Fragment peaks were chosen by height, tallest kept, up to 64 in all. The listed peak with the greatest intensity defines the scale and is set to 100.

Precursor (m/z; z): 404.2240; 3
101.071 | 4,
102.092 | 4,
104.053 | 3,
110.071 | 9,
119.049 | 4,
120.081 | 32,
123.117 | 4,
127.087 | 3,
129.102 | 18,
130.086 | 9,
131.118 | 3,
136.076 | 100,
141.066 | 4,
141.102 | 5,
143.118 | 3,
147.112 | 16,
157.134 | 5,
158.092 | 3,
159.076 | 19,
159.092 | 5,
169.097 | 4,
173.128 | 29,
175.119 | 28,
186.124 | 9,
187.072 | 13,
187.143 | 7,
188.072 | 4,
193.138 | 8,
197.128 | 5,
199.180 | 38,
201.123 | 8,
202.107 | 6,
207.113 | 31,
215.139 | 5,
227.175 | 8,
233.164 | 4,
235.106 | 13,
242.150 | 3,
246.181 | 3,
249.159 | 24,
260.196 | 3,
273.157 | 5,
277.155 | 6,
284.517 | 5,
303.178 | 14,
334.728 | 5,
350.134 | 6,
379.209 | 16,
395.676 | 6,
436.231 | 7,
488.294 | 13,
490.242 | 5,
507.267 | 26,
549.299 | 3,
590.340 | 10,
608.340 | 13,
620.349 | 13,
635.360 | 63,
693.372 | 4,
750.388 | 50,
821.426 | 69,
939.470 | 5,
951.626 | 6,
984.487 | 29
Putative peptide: ILYADFK[Carbamidomethyl]QR
Estimated probability: 90%
Formula: C56H87N15O15; Share of listed intensity explained: 64%; Bonds covered: 7 of 8; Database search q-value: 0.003; Neutral mass: 1209.650 Da; Stretches of unproven order: none
Assigned peaks:
101.071 | 4 <imm. Q>,
102.092 | 4 <?>,
104.053 | 3 <?>,
110.071 | 9 <?>,
119.049 | 4 <?>,
120.081 | 32 <imm. F>,
123.117 | 4 <?>,
127.087 | 3 <?>,
129.102 | 18 <?>,
130.086 | 9 <?>,
131.118 | 3 <?>,
136.076 | 100 <imm. Y>,
141.066 | 4 <?>,
141.102 | 5 <?>,
143.118 | 3 <?>,
147.112 | 16 <?>,
157.134 | 5 <?>,
158.092 | 3 <y1-NH3>,
159.076 | 19 <int AD-CO>,
159.092 | 5 <?>,
169.097 | 4 <?>,
173.128 | 29 <?>,
175.119 | 28 <y1>,
186.124 | 9 <?>,
187.072 | 13 <int AD>,
187.143 | 7 <?>,
188.072 | 4 <?>,
193.138 | 8 <?>,
197.128 | 5 <?>,
199.180 | 38 <a2>,
201.123 | 8 <?>,
202.107 | 6 <?>,
207.113 | 31 <int YA-CO>,
215.139 | 5 <?>,
227.175 | 8 <b2>,
233.164 | 4 <?>,
235.106 | 13 <int YA>,
242.150 | 3 <?>,
246.181 | 3 <?>,
249.159 | 24 <int LY-CO>,
260.196 | 3 <?>,
273.157 | 5 <?>,
277.155 | 6 <int LY>,
284.517 | 5 <?>,
303.178 | 14 <y2>,
334.728 | 5 <?>,
350.134 | 6 <int YAD>,
379.209 | 16 <?>,
395.676 | 6 <?>,
436.231 | 7 <?>,
488.294 | 13 <y3>,
490.242 | 5 <?>,
507.267 | 26 <?>,
549.299 | 3 <?>,
590.340 | 10 <?>,
608.340 | 13 <?>,
620.349 | 13 <?>,
635.360 | 63 <y4>,
693.372 | 4 <?>,
750.388 | 50 <y5>,
821.426 | 69 <y6>,
939.470 | 5 <?>,
951.626 | 6 <?>,
984.487 | 29 <y7>

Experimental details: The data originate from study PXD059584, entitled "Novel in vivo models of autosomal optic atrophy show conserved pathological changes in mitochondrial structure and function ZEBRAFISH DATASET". In terms of species, the sample is from Danio rerio. Proteins were proteolysed with trypsin. The experiment used Q Exactive as its mass spectrometer. Peaks come from MaxQuant's processed lists, in which most multiply charged fragments are given as 1+.